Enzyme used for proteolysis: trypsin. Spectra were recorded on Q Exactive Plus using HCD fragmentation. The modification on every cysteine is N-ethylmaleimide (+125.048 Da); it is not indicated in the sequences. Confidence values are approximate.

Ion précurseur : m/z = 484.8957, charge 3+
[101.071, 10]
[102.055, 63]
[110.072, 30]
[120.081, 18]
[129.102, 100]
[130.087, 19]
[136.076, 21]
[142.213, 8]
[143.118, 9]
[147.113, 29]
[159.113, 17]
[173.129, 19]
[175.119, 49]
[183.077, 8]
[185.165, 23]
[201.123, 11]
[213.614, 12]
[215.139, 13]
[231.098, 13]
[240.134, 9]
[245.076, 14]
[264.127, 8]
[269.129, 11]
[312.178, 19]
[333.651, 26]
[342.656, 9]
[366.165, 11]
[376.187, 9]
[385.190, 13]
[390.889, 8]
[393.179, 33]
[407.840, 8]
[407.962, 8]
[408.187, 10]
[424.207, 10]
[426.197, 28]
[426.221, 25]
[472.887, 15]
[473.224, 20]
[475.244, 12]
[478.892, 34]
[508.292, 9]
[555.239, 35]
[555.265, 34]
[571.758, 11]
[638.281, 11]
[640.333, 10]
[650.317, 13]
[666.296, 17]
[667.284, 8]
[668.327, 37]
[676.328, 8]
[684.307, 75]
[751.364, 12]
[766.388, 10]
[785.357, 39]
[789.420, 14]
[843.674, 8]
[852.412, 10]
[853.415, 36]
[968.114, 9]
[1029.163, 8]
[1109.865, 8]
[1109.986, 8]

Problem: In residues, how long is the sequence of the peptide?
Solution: Residues: 12.

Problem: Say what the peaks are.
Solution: Q immonium 101.07 | E immonium 102.06 | H immonium 110.07 | y1 175.12 | b2 183.08 | y3^2 213.61 | internal LT 215.14 | internal TE 231.10 | internal DE 245.08 | y4-H2O^2 269.13 | y2 312.18 | y5-H2O^2 333.65 | y5^2 342.66 | b7-H2O^2 376.19 | b7^2 385.19 | y6^2 393.18 | b4-H2O 408.19 | y10^3 424.21 | b4 426.20 | y3 426.22 | internal ELTE 473.22 | parent-H2O^3 478.89 | b5 555.24 | y4 555.27 | y9^2 571.76 | a6 640.33 | b6-H2O 650.32 | y5-H2O 666.30 | y5-NH3 667.28 | b6 668.33 | y5 684.31 | b7-H2O 751.36 | y6 785.36

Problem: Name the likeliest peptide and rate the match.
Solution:
* [Gln->pyro-Glu]-QAKDELTEENHR: 99%